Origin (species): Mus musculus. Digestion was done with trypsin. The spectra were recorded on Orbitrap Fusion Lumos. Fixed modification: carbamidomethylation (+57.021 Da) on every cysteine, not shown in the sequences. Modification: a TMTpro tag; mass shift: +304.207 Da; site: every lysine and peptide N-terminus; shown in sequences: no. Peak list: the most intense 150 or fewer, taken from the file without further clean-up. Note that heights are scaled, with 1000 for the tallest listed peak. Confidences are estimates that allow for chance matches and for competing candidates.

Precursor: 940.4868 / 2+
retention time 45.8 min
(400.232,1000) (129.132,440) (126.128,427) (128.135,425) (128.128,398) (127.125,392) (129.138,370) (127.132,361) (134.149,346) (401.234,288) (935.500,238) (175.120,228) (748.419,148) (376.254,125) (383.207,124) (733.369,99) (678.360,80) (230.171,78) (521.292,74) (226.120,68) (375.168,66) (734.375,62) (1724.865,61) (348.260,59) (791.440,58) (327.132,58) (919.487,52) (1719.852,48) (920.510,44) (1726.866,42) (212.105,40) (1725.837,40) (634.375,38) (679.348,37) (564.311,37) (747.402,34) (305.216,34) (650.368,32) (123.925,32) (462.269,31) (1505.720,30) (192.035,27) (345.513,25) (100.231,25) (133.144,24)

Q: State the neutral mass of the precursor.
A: 1878.959 Da; that is (m/z − 1.00728) times 2.

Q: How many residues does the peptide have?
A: Residues: 14.

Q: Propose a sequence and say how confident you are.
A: AMGNLQIDFADPQR
Assignment confidence: 99%

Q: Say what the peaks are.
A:
175.120 y1
400.232 y3
733.369 y6
376.254 b1
564.311 b3
678.360 b4
791.440 b5
919.487 b6
383.207 y3-NH3
348.260 a1
650.368 a4
226.120 int(PQ)
305.216 tag ion
126.128 reporter ion
127.125 reporter ion
127.132 reporter ion
128.128 reporter ion
128.135 reporter ion
129.132 reporter ion
129.138 reporter ion
133.144 reporter ion
134.149 reporter ion
401.234 y3 iso1
734.375 y6 iso1
Probably mixed in: TDLNPDNLQGGDDLDPNYVLSSR/3 at m/z 941.46, with y4 462.269, b2 521.292, b3 634.375, b4 748.419, y8 935.500